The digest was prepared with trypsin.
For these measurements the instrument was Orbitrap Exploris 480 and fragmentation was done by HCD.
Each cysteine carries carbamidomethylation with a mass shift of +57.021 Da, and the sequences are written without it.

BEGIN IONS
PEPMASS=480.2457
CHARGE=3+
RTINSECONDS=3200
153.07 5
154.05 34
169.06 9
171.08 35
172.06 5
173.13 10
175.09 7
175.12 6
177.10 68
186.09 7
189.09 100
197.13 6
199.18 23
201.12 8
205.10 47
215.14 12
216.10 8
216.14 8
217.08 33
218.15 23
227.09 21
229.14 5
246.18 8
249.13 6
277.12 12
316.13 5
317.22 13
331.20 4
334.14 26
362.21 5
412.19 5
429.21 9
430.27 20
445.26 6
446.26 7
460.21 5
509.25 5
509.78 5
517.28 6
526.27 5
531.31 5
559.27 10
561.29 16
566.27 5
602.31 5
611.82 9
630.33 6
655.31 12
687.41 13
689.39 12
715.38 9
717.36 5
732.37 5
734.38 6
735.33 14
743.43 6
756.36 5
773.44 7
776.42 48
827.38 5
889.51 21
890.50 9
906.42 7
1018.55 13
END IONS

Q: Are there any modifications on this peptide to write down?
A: No reportable modification.

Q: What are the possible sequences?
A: SEGFEISKDEVAK
Match confidence: probable, 90%

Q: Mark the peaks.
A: 189.09 (a(2)), 201.12 (y(2)-NH3), 217.08 (b(2)), 218.15 (y(2)), 316.13 (int(EGF-H2O)), 317.22 (y(3)), 334.14 (int(EGF)), 445.26 (y(8)++), 446.26 (y(4)), 460.21 (int(SKDE)), 509.78 (y(9)++), 561.29 (y(5)), 689.39 (y(6)), 776.42 (y(7)), 889.51 (y(8)), 1018.55 (y(9))

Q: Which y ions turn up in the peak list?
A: y2, y3, y4, y5, y6, y7, y8 and y9.